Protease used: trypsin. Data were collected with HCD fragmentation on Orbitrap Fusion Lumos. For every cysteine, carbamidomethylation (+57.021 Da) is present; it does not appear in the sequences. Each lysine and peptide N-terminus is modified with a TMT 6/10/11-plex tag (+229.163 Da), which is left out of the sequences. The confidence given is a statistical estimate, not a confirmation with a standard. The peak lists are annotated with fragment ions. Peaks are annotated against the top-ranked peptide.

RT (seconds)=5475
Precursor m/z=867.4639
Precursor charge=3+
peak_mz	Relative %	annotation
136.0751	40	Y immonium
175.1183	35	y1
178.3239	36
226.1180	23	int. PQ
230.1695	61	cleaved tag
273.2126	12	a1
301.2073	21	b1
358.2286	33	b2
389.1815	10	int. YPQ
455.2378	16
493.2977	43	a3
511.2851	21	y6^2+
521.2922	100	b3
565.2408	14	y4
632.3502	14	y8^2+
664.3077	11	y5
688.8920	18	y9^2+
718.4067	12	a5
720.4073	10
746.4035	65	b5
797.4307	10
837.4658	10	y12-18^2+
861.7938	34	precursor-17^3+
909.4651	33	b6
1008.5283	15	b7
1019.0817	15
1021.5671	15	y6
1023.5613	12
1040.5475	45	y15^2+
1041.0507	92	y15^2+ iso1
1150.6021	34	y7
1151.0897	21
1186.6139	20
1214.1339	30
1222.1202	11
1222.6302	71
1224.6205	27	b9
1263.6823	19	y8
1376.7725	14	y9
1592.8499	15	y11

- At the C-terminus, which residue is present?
  Arginine, R.

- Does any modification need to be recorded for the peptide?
  No, there is none to report.

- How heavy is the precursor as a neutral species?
  It is 2599.370 Da, since (m/z − 1.00728) × 3 gives that value.

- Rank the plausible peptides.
  AGYPQYVSEILEKVTCER (0.99)

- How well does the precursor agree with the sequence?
  The theoretical m/z is 867.4647, which gives an error of -0.9 ppm.